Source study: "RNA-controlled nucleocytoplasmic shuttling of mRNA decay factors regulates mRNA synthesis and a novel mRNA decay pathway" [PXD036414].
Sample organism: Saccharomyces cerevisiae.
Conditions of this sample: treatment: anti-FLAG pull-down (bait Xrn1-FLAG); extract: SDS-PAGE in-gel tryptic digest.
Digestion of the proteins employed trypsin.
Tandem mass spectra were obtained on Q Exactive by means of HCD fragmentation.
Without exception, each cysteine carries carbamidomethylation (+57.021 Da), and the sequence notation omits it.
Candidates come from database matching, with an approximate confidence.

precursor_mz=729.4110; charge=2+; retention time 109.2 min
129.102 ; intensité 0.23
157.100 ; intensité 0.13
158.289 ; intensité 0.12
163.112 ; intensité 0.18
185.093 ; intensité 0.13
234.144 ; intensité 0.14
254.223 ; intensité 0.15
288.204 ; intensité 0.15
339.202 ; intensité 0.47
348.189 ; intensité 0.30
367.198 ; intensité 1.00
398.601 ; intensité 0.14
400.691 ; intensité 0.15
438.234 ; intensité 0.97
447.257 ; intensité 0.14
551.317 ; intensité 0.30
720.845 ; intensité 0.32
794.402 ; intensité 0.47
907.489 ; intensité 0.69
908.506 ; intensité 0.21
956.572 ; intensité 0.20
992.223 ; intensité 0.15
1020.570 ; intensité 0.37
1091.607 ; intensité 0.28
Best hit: [Gln->pyro-Glu]-QAAIALLTM[Oxidation]VVNSK (prob. 90%)
Modifications: cyclisation to pyroglutamate on the N-terminus and oxidation on M9 | Share of listed intensity explained: 75% | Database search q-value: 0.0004 | Protein match: Nuclear cap-binding protein complex subunit 1 (STO1, P34160) | Protein's organism: Saccharomyces cerevisiae | Observed mass: 1456.807 Da | Order not fixed by the main ion series: Q1-I4, T8-V10, S13-K14
Peak identities: y1-H2O = 129.10; y2 = 234.14; a4 = 339.20; y3 = 348.19; b4 = 367.20; b5 = 438.23; y4 = 447.26; b6 = 551.32; y7 = 794.40; y8 = 907.49; y9-CH4SO = 956.57; y9 = 1020.57; y10 = 1091.61